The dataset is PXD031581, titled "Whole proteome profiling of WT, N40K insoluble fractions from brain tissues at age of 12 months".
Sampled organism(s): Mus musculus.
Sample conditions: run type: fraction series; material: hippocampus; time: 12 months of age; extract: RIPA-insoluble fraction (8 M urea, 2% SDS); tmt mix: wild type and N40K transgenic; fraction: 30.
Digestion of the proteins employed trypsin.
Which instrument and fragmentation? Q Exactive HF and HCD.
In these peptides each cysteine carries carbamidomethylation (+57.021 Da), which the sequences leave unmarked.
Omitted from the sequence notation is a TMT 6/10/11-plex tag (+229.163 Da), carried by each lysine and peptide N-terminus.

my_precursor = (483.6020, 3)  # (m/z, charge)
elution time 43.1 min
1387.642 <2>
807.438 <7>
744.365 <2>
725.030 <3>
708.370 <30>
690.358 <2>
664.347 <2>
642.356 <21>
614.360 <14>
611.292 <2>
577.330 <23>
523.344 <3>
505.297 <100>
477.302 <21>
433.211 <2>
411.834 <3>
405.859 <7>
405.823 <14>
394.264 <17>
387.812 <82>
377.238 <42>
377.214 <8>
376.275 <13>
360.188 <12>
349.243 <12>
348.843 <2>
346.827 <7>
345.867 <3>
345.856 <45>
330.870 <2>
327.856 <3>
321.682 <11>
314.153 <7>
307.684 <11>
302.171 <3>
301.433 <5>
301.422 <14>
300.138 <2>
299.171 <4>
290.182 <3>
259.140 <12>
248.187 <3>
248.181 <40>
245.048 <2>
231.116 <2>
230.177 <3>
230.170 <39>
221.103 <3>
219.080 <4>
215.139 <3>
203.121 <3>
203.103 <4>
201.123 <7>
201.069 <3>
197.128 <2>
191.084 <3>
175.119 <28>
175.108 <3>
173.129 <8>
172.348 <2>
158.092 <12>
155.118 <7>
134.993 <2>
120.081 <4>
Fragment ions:
175.119 y1
377.214 y3
577.330 y5
708.370 y6
807.438 y7
377.238 b1
505.297 b2
642.356 b3
321.682 b3²⁺
158.092 y1-NH3
259.140 y2-NH3
360.188 y3-NH3
690.358 y6-H2O
349.243 a1
477.302 a2
614.360 a3
173.129 internal SI-CO
175.108 internal TT-CO
191.084 internal MS-CO
197.128 internal IT-H2O
201.069 internal MS-H2O
201.123 internal SI
203.103 internal TT
203.121 internal VM-CO
215.139 internal IT
219.080 internal MS
231.116 internal VM
302.171 internal SIT
433.211 internal MSIT
120.081 imm(F)
230.170 cleaved tag
Candidate: FQHVMSITTR (99%)
PTMs: only the fixed ones
Calculated monoisotopic mass: 1447.7809 Da
Matched intensity: 58%
Cleavages seen: 7 of 9
From protein: Magnesium transporter MRS2 homolog, mitochondrial (Mrs2, Q5NCE8)
Position in protein: 111-120
Neutral mass: 1447.784 Da
Stretches of unproven order: S6-I7